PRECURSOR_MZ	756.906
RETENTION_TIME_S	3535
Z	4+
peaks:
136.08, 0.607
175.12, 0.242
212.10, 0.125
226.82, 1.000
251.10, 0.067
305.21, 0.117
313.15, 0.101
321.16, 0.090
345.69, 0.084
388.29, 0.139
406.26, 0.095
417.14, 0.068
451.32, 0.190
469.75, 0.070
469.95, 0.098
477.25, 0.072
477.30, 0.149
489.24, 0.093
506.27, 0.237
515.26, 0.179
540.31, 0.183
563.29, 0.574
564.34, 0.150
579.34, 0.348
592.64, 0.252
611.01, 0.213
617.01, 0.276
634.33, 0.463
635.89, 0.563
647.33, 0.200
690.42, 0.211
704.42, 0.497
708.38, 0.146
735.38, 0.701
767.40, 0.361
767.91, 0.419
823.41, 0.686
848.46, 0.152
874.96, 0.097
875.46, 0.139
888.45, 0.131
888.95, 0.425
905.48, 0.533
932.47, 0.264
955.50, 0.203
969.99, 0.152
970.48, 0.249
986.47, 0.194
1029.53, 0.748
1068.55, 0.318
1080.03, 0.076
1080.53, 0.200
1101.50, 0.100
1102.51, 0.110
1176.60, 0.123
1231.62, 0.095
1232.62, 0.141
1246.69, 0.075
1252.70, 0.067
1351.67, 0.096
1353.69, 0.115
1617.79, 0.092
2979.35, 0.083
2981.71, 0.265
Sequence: (tmtpro)-K(tmtpro)YQELHPNTEFPGTATIQADR [firm]
Modified residues: a TMTpro tag on the N-terminus and a TMTpro tag on K1; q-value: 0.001; Source protein: Adventurous gliding motility protein S (B9G79_07340, A0A1Z3NDB2); Position in protein: 106-126; Observed mass: 3023.595 Da; Residues the ladder does not order: K1-E4, P7-N8, T9-E10, T14-I17, Q18-D20
Fragment ions:
- 1029.53: y10
- 136.08: imm(Y)
- 635.89: b5²⁺
- 704.42: b6²⁺
- 579.34: b4²⁺
- 617.01: b10³⁺
- 932.47: y9
- 175.12: y1
- 506.27: y10-H2O²⁺
- 540.31: b8³⁺
- 515.26: y10²⁺
- 875.46: y8
- 1176.60: y11
- 305.21: cleaved tag
- 313.15: int. PNT
- 469.95: b6³⁺
- 489.24: y4
- 1617.79: y15

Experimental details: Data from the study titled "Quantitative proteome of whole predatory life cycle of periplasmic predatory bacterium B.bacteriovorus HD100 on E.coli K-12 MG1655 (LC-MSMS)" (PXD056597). Organism: Bdellovibrio bacteriovorus HD100. The sample: strain: HD100 and K-12 MG1655; material: cell pellet; genotype: wild type; medium: Ca/HEPES buffer. Proteins were proteolysed with trypsin. Acquired on Orbitrap Fusion Lumos.